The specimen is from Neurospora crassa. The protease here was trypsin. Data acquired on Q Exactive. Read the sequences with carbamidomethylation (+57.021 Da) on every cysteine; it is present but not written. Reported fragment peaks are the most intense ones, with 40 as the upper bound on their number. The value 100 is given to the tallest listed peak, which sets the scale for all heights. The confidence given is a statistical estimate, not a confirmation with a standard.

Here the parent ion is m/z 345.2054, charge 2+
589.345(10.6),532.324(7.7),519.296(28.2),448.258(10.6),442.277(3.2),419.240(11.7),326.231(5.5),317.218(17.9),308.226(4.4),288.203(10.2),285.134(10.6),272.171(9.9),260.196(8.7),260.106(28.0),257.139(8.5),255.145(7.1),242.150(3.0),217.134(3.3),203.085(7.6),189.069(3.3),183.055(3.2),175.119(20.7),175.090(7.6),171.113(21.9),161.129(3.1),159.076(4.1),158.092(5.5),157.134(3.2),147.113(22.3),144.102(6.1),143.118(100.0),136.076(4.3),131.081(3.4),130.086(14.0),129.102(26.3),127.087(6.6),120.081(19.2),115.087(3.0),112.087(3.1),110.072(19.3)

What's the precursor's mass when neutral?
Multiplying (m/z − 1.00728) by 2 gives a neutral mass of 688.396 Da.

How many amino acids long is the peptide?
7 residues.

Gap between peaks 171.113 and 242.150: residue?
The gap comes to 71.037. The residue that fits is alanine (A), residue mass 71.037.

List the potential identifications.
GLAMGLK [0.99]

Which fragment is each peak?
[(129.102, "y1-18"), (130.086, "y1-17"), (143.118, "a2"), (147.113, "y1"), (171.113, "b2"), (175.090, "internal AM-28"), (189.069, "internal MG"), (203.085, "internal AM"), (242.150, "b3"), (260.106, "internal AMG"), (260.196, "y2"), (317.218, "y3"), (448.258, "y4"), (519.296, "y5")]

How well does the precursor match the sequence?
A theoretical m/z of 345.2044 puts the error at +3.0 ppm.

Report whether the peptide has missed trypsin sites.
No, none.

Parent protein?
alpha-galactosidase (NCU05136, Q1K5A3), residues 252 to 258.